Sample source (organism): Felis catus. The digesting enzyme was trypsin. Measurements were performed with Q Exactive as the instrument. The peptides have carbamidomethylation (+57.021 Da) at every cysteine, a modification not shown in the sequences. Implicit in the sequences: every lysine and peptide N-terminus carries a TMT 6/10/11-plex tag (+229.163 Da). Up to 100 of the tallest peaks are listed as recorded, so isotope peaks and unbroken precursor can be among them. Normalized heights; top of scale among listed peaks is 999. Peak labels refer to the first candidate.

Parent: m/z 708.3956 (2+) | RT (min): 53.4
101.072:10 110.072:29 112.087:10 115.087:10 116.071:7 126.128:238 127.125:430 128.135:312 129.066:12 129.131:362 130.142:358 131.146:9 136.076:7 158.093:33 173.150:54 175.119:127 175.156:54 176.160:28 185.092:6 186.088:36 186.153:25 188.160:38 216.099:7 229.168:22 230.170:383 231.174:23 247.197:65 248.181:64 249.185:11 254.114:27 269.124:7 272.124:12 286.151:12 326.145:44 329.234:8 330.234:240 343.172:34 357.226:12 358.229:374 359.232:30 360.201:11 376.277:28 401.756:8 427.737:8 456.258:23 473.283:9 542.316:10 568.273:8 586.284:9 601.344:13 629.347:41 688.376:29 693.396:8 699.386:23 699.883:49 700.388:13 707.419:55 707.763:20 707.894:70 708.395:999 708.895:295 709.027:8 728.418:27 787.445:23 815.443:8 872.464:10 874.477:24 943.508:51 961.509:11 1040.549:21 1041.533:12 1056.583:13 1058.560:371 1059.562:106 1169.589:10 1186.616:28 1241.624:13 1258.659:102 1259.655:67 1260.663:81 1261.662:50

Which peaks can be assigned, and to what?
| m/z | ion |
|---|---|
| 175.119 | y1 +R |
| 360.201 | y3 +GQ |
| 473.283 | y4 +L |
| 601.344 | y6 +GA |
| 688.376 | y7 +S |
| 787.445 | y8 +V |
| 874.477 | y9 +S |
| 961.509 | y10 +S |
| 1058.560 | y11 +P |
| 358.229 | b1 +Q |
| 542.316 | b3 +PS |
| 629.347 | b4 +S |
| 728.418 | b5 +V |
| 815.443 | b6 +S |
| 872.464 | b7 +G |
| 943.508 | b8 +A |
| 1056.583 | b9 +L |
| 158.093 | y1-NH3 |
| 286.151 | y2-NH3 |
| 343.172 | y3-NH3 |
| 456.258 | y4-NH3 |
| 1040.549 | y11-H2O |
| 1041.533 | y11-NH3 |
| 330.234 | a1 |
| 699.386 | precursor-H2O²⁺ |
| 699.883 | precursor-NH3²⁺ |
| 708.395 | precursor²⁺ |
| 129.066 | internal GA |
| 185.092 | internal PS |
| 186.088 | internal GQ |
| 216.099 | internal SGA |
| 254.114 | internal PSS-H2O |
| 272.124 | internal PSS |
| 101.072 | Imm-Q |
| 112.087 | Imm-R-NH3 |
| 230.170 | tag ion |
| 126.128 | tag reporter |
| 127.125 | tag reporter |
| 128.135 | tag reporter |
| 129.131 | tag reporter |
| 130.142 | tag reporter |
| 131.146 | tag reporter |
| 231.174 | tag ion iso1 |
| 359.232 | b1 iso1 |
| 700.388 | precursor-NH3²⁺ iso1 |
| 708.895 | precursor²⁺ iso1 |
| 1059.562 | y11 iso1 |

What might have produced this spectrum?
1. QPSSVSGALGQR (99%)

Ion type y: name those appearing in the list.
y1, y3, y4, y6, y7, y8, y9, y10 and y11.

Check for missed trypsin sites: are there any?
There are none.